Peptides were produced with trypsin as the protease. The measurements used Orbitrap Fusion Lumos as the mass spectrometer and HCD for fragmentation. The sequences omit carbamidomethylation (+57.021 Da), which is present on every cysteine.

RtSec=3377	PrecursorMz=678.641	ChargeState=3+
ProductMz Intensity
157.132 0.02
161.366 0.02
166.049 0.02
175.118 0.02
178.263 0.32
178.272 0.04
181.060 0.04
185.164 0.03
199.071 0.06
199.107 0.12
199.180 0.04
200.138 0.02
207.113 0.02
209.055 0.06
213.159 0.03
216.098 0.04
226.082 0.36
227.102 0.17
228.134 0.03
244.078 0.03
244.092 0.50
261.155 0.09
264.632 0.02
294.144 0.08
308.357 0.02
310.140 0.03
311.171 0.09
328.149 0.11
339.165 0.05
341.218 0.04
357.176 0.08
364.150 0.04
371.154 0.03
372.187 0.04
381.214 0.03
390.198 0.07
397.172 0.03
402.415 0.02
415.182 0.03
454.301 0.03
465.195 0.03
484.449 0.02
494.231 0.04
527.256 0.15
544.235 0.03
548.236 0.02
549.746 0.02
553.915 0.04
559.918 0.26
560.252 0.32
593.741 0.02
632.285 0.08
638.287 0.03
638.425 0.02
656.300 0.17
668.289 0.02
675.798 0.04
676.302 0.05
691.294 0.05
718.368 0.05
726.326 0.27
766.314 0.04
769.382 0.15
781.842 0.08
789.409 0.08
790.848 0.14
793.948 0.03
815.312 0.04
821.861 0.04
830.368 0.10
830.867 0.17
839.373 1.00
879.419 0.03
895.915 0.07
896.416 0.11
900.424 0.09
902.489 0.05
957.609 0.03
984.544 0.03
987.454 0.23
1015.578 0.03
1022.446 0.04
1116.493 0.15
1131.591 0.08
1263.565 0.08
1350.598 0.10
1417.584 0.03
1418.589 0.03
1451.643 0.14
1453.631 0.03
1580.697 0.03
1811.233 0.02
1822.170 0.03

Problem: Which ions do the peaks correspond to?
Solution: {"y(2) +NK": 261.155, "y(3) +E": 390.198, "y(4) +H": 527.256, "y(5) +E": 656.300, "y(6) +I": 769.382, "y(7) +M": 900.424, "y(8) +S": 987.454, "y(8)++": 494.231, "y(9) +E": 1116.493, "y(10) +F": 1263.565, "y(10)++": 632.285, "y(11) +S": 1350.598, "y(11)++": 675.798, "y(12) +T": 1451.643, "y(12)++": 726.326, "y(13) +E": 1580.697, "y(13)++": 790.848, "y(14)++ +P": 839.373, "y(14)+++": 559.918, "y(15)++ +L": 895.915, "b(2) +EN": 244.092, "b(3) +L": 357.176, "y(3)-H2O": 372.187, "y(5)-H2O": 638.287, "y(9)-H2O++": 549.746, "y(13)-H2O++": 781.842, "y(14)-H2O++": 830.368, "y(14)-NH3++": 830.867, "b(2)-H2O": 226.082, "b(3)-H2O": 339.165, "a(2)": 216.098, "int(PE-CO)": 199.107, "int(NL-CO)": 200.138, "int(PE)": 227.102, "int(NL)": 228.134, "int(PET-H2O)": 310.140, "int(PET)": 328.149, "int(SFE)": 364.150, "int(PETS)": 415.182, "int(ETSF)": 465.195, "int(PETSFE)": 691.294, "y(14)+++ isotope": 560.252, "y(11)++ isotope": 676.302, "y(15)++ isotope": 896.416}

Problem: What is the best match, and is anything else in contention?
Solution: ENLPETSFESMIEHENK (0.99)
Another precursor seems to contribute: IVQLLAGVADQTK, 2+, precursor 678.40. Ions: b(2) 213.159, b(3) 341.218, b(4) 454.301, b(6) 638.425, y(7) 718.368, y(8) 789.409, y(9) 902.489, y(10) 1015.578